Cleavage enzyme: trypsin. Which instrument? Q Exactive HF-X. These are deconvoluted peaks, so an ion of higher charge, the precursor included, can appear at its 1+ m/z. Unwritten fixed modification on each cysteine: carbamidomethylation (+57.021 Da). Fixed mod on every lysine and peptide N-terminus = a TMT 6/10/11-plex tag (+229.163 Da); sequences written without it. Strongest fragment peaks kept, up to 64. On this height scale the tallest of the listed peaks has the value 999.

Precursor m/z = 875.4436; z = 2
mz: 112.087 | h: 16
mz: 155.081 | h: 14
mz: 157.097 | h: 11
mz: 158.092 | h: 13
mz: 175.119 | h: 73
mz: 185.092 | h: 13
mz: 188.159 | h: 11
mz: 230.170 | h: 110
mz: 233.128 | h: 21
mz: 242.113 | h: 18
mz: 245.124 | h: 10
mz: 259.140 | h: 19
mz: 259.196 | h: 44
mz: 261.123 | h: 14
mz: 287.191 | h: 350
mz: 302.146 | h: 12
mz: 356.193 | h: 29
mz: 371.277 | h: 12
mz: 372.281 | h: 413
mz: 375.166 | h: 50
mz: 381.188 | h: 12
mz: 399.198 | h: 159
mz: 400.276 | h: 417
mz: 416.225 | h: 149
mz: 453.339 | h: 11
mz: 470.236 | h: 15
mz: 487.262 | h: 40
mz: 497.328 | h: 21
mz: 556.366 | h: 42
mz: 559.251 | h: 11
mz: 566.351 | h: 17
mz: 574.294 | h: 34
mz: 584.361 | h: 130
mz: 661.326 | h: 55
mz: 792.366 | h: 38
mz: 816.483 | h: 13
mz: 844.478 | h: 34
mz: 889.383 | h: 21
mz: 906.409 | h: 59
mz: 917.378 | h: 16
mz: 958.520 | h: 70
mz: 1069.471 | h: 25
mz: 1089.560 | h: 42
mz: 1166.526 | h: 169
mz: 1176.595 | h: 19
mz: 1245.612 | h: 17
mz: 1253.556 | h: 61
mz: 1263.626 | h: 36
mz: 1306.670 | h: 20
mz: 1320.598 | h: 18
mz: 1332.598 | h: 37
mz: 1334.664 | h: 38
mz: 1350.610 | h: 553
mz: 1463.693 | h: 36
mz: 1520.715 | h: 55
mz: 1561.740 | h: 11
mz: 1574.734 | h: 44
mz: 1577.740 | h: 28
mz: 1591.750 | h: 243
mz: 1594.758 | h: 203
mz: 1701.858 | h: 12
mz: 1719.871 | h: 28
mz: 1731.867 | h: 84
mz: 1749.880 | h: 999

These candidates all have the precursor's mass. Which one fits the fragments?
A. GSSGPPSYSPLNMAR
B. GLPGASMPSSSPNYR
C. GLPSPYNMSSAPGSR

Answer: C, GLPSPYNMSSAPGSR. Matching the b and y ions to the spectrum gives 3 for A, 7 for B and 22 for C.

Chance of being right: 0.99
Peak assignments: y1+ at 175.12, y4+ at 416.23, y5+ at 487.26, y6+ at 574.29, y7+ at 661.33, y8+ at 792.37, y9+ at 906.41, y10+ at 1069.47, y11+ at 1166.53, y12+ at 1253.56, y13+ at 1350.61, y14+ at 1463.69, b1+ at 287.19, b2+ at 400.28, b3+ at 497.33, b4+ at 584.36, b6+ at 844.48, b7+ at 958.52, b8+ at 1089.56, b9+ at 1176.60, b10+ at 1263.63, b11+ at 1334.66, y1-NH3+ at 158.09, y2-NH3+ at 245.12, y3-NH3+ at 302.15, y4-NH3+ at 399.20, y5-NH3+ at 470.24, y9-NH3+ at 889.38, y13-H2O+ at 1332.60, b4-H2O+ at 566.35, b10-H2O+ at 1245.61, a1+ at 259.20, a2+ at 372.28, a4+ at 556.37, a6+ at 816.48, a11+ at 1306.67, p+ at 1749.88, internal-PG at 155.08, internal-PS-CO at 157.10, internal-PS at 185.09, internal-PY-CO at 233.13, internal-PGS at 242.11, internal-PY at 261.12, internal-PYN at 375.17, internal-PSPYN at 559.25, immonium R-NH3 at 112.09, tag ion at 230.17